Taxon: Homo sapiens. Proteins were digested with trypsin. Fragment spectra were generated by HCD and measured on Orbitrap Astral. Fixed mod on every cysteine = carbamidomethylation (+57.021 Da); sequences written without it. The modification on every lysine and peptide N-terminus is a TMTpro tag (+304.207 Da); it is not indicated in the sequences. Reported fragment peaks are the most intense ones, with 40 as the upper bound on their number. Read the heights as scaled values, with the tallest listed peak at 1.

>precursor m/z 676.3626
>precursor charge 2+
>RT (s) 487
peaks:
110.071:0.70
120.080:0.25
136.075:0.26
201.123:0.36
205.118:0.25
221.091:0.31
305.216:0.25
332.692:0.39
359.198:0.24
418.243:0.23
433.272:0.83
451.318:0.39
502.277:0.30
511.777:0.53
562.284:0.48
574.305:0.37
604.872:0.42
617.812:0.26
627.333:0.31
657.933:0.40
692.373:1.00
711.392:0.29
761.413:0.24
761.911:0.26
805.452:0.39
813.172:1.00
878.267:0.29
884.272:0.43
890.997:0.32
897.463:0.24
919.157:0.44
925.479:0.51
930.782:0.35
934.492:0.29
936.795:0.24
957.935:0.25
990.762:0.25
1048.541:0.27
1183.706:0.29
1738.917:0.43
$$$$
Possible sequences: {"QMQLENVSV": "99%"}
Modified residues: only the fixed ones
Molecular formula: C51[13C]7H99N13[15N]2O19S
Calculated mass: 1350.7138 Da
Precursor neutral mass: 1350.711 Da
Order taken from the database: M2-Q3, S8-V9
Ions assigned:
y2+ 205.118
b1+ 433.272
b3+ 692.373
b4+ 805.452
b5+ 934.492
b6+ 1048.541
tag ion 305.216